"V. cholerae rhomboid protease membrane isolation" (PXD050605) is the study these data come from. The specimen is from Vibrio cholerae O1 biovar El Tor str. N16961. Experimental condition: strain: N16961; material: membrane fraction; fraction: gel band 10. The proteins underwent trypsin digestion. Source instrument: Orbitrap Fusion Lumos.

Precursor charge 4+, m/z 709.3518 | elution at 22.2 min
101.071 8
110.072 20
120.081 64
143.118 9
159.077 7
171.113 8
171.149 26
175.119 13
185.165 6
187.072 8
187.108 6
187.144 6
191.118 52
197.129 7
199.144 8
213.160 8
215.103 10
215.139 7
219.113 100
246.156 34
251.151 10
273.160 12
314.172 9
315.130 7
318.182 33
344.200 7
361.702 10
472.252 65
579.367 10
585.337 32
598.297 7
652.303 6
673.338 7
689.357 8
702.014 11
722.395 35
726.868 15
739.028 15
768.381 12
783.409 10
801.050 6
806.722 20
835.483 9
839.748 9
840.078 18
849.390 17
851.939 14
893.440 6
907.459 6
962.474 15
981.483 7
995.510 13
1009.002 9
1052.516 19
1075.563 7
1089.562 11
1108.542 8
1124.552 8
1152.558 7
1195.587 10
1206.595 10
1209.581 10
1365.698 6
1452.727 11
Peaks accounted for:
175.12 y1 +R
246.16 y2 +A
472.25 y4 +PE
585.34 y5 +L
722.40 y6 +H
361.70 y6^2+
835.48 y7 +L
995.51 y8 +C(cam)
1124.55 y9 +E
1195.59 y10 +A
598.30 y10^2+
1365.70 y12 +GL
1452.73 y13 +S
726.87 y13^2+
783.41 y14^2+ +L
851.94 y15^2+ +H
1009.00 y18^2+ +GEQ
1052.52 y19^2+ +S
702.01 y19^3+
768.38 y21^3+ +AQ
1209.58 y22^2+ +D
806.72 y22^3+
839.75 y23^3+ +V
219.11 b2 +FA
318.18 b3 +V
907.46 y16-17^2+
191.12 a2
143.12 AV-28 internal
159.08 DA-28 internal
171.11 AV internal
171.15 VV-28 internal
187.07 DA internal
187.11 VD-28 internal
199.14 VV internal
215.10 VD internal
251.15 HL internal
314.17 VVD internal
315.13 DAQ internal
101.07 imm. Q
110.07 imm. H
120.08 imm. F
840.08 y23^3+ iso1
Interpretation: FAVVDAQSGEQHLSGLAEC(cam)LHLPEAR
Assignment confidence: near certain, 99%
Elemental formula: C122H192N36O40S | Error: -1.3 ppm | Intensity explained: 80% | Bond coverage: 19 of 25 | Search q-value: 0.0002 | From protein: Acetate kinase 1 (ackA1, Q9KT07) | Residues the ladder does not order: F1-A2, A6-Q7, G9-Q11, G15-L16, P23-E24
Probably mixed in: LVMLLC(cam)GTENIR [z=2] - b2 213.16, b3 344.20, y6 689.36, y7 849.39, y8 962.47, y9 1075.56, y10 1206.60